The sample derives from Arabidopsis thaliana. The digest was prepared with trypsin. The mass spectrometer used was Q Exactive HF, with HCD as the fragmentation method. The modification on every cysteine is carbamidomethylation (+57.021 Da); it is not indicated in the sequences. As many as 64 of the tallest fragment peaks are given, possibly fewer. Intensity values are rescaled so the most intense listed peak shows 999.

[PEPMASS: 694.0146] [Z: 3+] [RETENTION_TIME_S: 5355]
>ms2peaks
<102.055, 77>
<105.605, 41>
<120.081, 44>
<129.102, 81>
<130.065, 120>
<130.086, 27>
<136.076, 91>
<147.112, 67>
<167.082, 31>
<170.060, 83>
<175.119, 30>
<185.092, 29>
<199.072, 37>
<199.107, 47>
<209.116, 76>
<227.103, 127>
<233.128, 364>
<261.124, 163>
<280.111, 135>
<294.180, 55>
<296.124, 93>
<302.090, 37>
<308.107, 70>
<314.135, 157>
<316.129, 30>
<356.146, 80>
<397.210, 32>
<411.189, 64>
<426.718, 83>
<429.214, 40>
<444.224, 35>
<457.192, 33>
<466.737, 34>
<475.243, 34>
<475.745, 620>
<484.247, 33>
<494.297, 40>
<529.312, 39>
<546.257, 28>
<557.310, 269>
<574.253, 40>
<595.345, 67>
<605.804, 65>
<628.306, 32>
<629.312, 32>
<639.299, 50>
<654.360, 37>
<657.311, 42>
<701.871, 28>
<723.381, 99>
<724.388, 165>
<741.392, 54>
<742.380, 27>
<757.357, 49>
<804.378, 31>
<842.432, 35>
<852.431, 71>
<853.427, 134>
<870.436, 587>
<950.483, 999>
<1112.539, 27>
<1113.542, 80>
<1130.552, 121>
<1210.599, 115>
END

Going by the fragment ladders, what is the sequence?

Precursor m/z 694.0146, charge 3+, neutral mass 2079.022 Da.

In the y series, reading runs from the C-terminus and begins at water plus a proton (19.018):
y1 147.112: +128.094 = K
y2 294.180: +147.068 = F
y4 494.297: +200.117 = maybe L/I + S, or T + V; order not shown
y5 595.345: +101.048 = T
y6 724.388: +129.043 = E
y7 853.427: +129.039 = E
y8 950.483: +97.056 = P
y9 1113.542: +163.059 = Y
y10 1210.599: +97.057 = P
Gap between the last y ion and the whole peptide (MH+): 869.43 = an open gap

The b ladder begins at 1.007 (a proton) and is read from the N-terminus:
b(n) 444.224: +443.217 = an open gap
b(n) 557.310: +113.086 = L/I
b(n) 654.360: +97.050 = P
b(n) 741.392: +87.032 = S
b(n) 870.436: +129.044 = E
b(n) 1130.552: +260.116 = maybe L/I + M(+15.99), or P + Y; order not shown

Sequence with mass gaps: <443.217>LPSEPYPEET<200.117>FK. Read L as L or I.

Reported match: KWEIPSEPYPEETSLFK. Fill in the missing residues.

- KWE: calculated 443.217, observed 443.217
- SL: calculated 200.116, observed 200.117
Total: 2079.020 Da calculated, 2079.022 Da from the precursor.

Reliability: 99%
Ion assignments:
147.112,y1
294.180,y2
494.297,y4
595.345,y5
724.388,y6
853.427,y7
950.483,y8
475.745,y8^2
1113.542,y9
1210.599,y10
605.804,y10^2
444.224,b3
557.310,b4
654.360,b5
741.392,b6
870.436,b7
484.247,b8^2
1130.552,b9
129.102,y1-H2O
130.086,y1-NH3
466.737,y8-H2O^2
723.381,b6-H2O
852.431,b7-H2O
426.718,b7-H2O^2
475.243,b8-H2O^2
1112.539,b9-H2O
529.312,a4
167.082,internal PS-H2O
185.092,internal PS
199.107,internal EP-CO
227.103,internal EP
233.128,internal PY-CO
261.124,internal PY
296.124,internal PSE-H2O
314.135,internal PSE
316.129,internal WE
356.146,internal PEE
411.189,internal PSEP
429.214,internal WEI
457.192,internal PEET
574.253,internal PSEPY
657.311,internal PEETSL
102.055,imm E
120.081,imm F
136.076,imm Y